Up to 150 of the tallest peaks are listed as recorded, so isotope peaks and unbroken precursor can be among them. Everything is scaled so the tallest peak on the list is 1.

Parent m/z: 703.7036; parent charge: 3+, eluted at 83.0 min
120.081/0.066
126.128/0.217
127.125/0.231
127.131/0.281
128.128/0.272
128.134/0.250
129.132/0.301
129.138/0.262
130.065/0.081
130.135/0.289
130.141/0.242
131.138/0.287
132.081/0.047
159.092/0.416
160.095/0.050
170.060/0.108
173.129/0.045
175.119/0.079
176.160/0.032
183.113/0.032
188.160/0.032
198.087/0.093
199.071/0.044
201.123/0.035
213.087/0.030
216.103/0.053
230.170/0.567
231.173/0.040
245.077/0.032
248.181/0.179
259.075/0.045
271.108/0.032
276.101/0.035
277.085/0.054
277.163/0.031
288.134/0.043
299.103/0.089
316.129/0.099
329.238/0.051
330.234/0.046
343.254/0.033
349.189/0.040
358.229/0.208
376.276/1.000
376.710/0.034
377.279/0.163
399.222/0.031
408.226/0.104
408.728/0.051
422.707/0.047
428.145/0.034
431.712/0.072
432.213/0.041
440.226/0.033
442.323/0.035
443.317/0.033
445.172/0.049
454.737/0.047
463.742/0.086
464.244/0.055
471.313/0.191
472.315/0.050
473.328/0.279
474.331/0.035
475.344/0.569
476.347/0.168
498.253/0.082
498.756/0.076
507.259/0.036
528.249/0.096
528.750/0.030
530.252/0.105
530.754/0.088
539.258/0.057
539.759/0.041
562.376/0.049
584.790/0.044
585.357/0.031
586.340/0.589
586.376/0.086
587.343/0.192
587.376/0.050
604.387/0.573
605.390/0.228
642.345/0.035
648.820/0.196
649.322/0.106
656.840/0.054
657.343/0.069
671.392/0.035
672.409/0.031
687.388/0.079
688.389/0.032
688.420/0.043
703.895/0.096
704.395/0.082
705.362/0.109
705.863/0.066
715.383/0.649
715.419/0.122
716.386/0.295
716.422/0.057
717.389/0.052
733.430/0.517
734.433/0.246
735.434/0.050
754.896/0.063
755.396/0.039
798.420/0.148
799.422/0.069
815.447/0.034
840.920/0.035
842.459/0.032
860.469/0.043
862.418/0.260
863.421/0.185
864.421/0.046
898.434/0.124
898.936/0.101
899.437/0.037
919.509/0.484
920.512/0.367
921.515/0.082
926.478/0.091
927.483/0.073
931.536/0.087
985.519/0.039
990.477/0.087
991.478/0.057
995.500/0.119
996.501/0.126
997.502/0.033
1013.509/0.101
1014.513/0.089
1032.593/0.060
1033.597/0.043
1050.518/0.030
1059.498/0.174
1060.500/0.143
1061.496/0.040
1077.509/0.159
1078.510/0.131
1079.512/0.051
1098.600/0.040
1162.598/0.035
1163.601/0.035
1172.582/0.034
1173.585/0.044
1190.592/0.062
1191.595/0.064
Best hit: (+229.16)-QLDEM(+15.99)QSIWEEVK(+229.16) - firm, 99%
Formula: C87[13C]8H151N19[15N]2O30S; Calculated mass: 2108.0866 Da; Error: +1.1 ppm; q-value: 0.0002; Source protein: Short stop, isoform H (shot, A1Z9J3); Protein positions: 8048-8060
Annotated peaks: 376.276 -> y1, 715.383 -> b4, 586.340 -> b3, 604.387 -> y3, 475.344 -> y2, 230.170 -> cleaved tag, 733.430 -> y4, 919.509 -> y5, 159.092 -> imm. W, 920.512 -> y5 13C, 129.132 -> tag reporter, 716.386 -> b4 13C, 130.135 -> tag reporter, 131.138 -> tag reporter, 127.131 -> tag reporter, 128.128 -> tag reporter, 129.138 -> tag reporter, 862.418 -> b5, 128.134 -> tag reporter, 734.433 -> y4 13C, 130.141 -> tag reporter, 127.125 -> tag reporter, 605.390 -> y3 13C, 126.128 -> tag reporter, 358.229 -> b1, 587.343 -> b3 13C, 471.313 -> b2, 863.421 -> b5 13C, 1059.498 -> b7-18, 476.347 -> y2 13C, 377.279 -> y1 13C, 1077.509 -> b7, 798.420 -> b5-64, 1060.500 -> b7-18 13C, 1078.510 -> b7 13C, 715.419 -> y4-18, 1013.509 -> b7-64, 316.129 -> internal WE, 926.478 -> b6-64, 1014.513 -> b7-64 13C, 990.477 -> b6, 586.376 -> y3-18, 921.515 -> y5 13C2, 687.388 -> a4, 927.483 -> b6-64 13C, 799.422 -> b5-64 13C, 1191.595 -> b8 13C, 1190.592 -> b8, 1032.593 -> y6, 991.478 -> b6 13C, 716.422 -> y4-18 13C, 277.085 -> internal EM(+15.99), 717.389 -> b4 13C2, 1079.512 -> b7 13C2, 160.095 -> imm. W 13C, 587.376 -> y3-18 13C, 735.434 -> y4 13C2, 472.315 -> b2 13C, 445.172 -> internal WEE, 864.421 -> b5 13C2, 330.234 -> a1, 259.075 -> internal EM(+15.99)-18, 173.129 -> internal SI-28, 1173.585 -> b8-18 13C, 1033.597 -> y6 13C, 288.134 -> internal WE-28, 1061.496 -> b7-18 13C2, 231.173 -> cleaved tag 13C, 276.101 -> internal M(+15.99)Q, 1162.598 -> a8, 1163.601 -> a8 13C, 201.123 -> internal SI, 1172.582 -> b8-18, 443.317 -> a2, 183.113 -> internal SI-18, 245.077 -> internal DE, 688.389 -> a4 13C

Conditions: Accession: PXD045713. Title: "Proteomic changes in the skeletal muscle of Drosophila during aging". The sample derives from Drosophila melanogaster. Thoraces (50 per sample) homogenised in 8 M urea, LysC/trypsin digestion, TMT 10-plex labelling, pooled, basic pH reverse-phase fractionation, acidic pH C18 nanoLC-MS/MS on Orbitrap Fusion, data-dependent HCD. Conditions of this sample: run type: fraction series; strain: w1118; material: thorax (skeletal muscle), male; mixed conditions: age 1 week and 8 weeks; fraction: 14. The proteins were cleaved with trypsin. Acquisition details: instrument Orbitrap Fusion, fragmentation HCD.